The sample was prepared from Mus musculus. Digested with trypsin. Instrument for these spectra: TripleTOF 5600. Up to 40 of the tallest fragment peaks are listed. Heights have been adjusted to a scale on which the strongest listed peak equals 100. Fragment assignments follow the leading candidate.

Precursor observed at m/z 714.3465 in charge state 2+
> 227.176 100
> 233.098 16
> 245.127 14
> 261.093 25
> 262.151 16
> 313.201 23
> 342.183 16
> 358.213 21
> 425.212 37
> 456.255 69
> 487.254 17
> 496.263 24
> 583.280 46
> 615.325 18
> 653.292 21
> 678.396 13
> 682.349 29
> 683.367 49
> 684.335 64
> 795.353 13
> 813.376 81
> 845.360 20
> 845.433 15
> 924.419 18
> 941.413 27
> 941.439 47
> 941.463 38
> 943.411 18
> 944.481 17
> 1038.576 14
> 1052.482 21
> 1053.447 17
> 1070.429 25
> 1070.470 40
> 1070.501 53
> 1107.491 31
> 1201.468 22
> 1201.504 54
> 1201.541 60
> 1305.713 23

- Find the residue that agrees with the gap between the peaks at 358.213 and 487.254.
  Difference 129.041, in line with glutamate (E) (residue mass 129.043).

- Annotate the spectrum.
  262.151 [y2 +SR] | 425.212 [y3 +Y] | 583.280 [y5 +SA] | 684.335 [y6 +T] | 813.376 [y7 +E] | 941.439 [y8 +Q] | 1070.470 [y9 +E] | 1201.504 [y10 +M] | 227.176 [b2 +LL] | 358.213 [b3 +M] | 487.254 [b4 +E] | 615.325 [b5 +Q] | 245.127 [y2-NH3] | 795.353 [y7-H2O] | 924.419 [y8-NH3] | 1052.482 [y9-H2O] | 1053.447 [y9-NH3]

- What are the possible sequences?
  LLMEQETSAYSR 0.99

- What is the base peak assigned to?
  The m/z 227.176 peak is b2, meaning the first 2 residues (LL), charge 1+.

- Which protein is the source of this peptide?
  Peroxisomal membrane protein 11B (Pex11b, Q9Z210), residues 144 to 155 (shared; other genes: 1).

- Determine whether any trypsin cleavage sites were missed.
  No missed sites.

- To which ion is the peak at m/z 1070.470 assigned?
  The peak at m/z 1070.470 is the ion y9, which here means the last 9 residues (EQETSAYSR), charge 1+.